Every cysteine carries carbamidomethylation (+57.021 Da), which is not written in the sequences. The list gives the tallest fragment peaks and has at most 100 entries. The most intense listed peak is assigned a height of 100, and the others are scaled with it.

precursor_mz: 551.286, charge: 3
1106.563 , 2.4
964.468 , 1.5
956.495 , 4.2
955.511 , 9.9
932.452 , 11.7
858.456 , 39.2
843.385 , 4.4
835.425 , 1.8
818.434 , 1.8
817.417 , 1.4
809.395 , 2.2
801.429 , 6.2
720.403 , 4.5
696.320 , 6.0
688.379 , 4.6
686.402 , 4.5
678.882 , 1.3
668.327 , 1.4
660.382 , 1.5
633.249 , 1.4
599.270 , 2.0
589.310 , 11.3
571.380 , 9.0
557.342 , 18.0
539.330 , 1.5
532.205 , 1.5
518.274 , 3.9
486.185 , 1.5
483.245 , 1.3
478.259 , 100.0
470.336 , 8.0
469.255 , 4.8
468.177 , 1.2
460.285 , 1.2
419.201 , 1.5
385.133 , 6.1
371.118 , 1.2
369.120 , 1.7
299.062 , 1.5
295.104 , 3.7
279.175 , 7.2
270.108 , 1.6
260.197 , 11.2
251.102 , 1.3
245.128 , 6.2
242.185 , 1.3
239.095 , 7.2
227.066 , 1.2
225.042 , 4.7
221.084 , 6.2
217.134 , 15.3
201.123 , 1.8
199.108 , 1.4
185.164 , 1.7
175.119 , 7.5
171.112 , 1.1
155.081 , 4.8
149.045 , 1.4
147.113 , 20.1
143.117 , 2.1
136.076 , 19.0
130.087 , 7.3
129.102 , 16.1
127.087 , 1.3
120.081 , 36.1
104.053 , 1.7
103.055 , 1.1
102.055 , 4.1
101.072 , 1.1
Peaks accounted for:
y1 +R 175.119
y4 +TLA 460.285
y5 +P 557.342
y5^2 279.175
y6 +Y 720.403
y7 +D 835.425
y8 +E 964.468
b3 +RFD 419.201
b4 +V 518.274
b5 +A 589.310
b6 +V 688.379
b7 +E 817.417
b8 +D 932.452
y5-18 539.330
a6 660.382
imm(E) 102.055
imm(F) 120.081
imm(Y) 136.076
Leading candidate: RFDVAVEDYPTLAR (confidence 99%)
Modifications: none; Elemental formula: C74H114N20O23; Theoretical neutral mass: 1650.8366 Da; Share of listed intensity explained: 28%; Backbone bonds with an ion: 9 of 13; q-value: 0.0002; Order taken from the database: R1-D3, T11-A13

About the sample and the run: Enzyme: trypsin. Recorded with HCD fragmentation (instrument: Q Exactive HF).